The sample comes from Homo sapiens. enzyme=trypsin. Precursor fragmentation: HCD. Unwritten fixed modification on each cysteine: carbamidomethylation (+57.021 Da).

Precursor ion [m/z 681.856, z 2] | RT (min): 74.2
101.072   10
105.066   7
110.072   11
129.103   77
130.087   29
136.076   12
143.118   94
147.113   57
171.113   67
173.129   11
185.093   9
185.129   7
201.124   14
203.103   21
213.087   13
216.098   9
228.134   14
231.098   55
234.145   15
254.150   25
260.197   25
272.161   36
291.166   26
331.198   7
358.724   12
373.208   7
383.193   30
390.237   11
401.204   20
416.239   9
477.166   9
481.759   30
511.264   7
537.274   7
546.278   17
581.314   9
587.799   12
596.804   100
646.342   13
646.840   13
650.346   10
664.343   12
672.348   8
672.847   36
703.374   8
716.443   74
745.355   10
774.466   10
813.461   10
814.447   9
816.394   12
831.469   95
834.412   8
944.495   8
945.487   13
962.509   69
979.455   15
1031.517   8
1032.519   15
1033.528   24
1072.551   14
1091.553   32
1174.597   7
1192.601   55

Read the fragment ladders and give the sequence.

Taking the precursor at m/z 681.856 with its charge of 2+, we get a neutral mass of 1361.697 Da.

For the y series, read from the C-terminus and start from water plus a proton (19.018):
y1 147.113: +128.095 = K
y2 234.145: +87.032 = S
y3 291.166: +57.021 = G
y4 390.237: +99.071 = V
y(n) 716.443: +326.206 = an open gap
y(n) 831.469: +115.026 = a mass that would fit D
y(n) 962.509: +131.040 = M
y(n) 1091.553: +129.044 = E
y(n) 1192.601: +101.048 = T
How far from the last y ion to MH+? 170.10 = possibly A + V, or G + L/I

b series, N-terminal residue first, counted from a proton (1.007):
b2 171.113: +170.106 = possibly A + V, or G + L/I
b3 272.161: +101.048 = T
b4 401.204: +129.043 = E
b(n) 1072.551: +671.347 = an open gap
(MH+ - H2O) less the final b ion: 272.14 = an open gap

So far the sequence reads [gap 170.106]TEM[gap 115.026][gap 326.206]VGSK, with masses in place of the unread parts.

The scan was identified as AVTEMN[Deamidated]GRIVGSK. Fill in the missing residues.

170.106: AV, 170.106 by calculation
115.026: N[Deamidated], 115.027 by calculation
326.206: GRI, 326.207 by calculation
Calculated mass 1361.697 Da; observed 1361.697 Da.

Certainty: confident, 99%
Annotated peaks: 596.80 (y11++), 831.47 (y8+), 143.12 (a2+), 129.10 (y1-H2O+), 716.44 (y7+), 962.51 (y9+), 171.11 (b2+), 147.11 (y1+), 231.10 (TE internal), 1192.60 (y11+), 672.85 (precursor-H2O++), 272.16 (b3+), 1091.55 (y10+), 383.19 (b4-H2O+), 481.76 (y9++), 130.09 (y1-NH3+), 291.17 (y3+), 254.15 (b3-H2O+), 203.10 (TE-CO internal), 401.20 (b4+), 546.28 (y10++), 234.15 (y2+), 201.12 (VT internal), 1072.55 (b10+), 213.09 (TE-H2O internal), 646.84 (y12++ isotope), 945.49 (y9-NH3+), 646.34 (y12++), 587.80 (y11-H2O++), 358.72 (y7++), 173.13 (VT-CO internal), 390.24 (y4+), 813.46 (y8-H2O+), 416.24 (y8++), 814.45 (y8-NH3+), 477.17 (TEMN[Deamidated] internal), 944.50 (y9-H2O+), 537.27 (y10-H2O++), 373.21 (y4-NH3+), 1174.60 (y11-H2O+)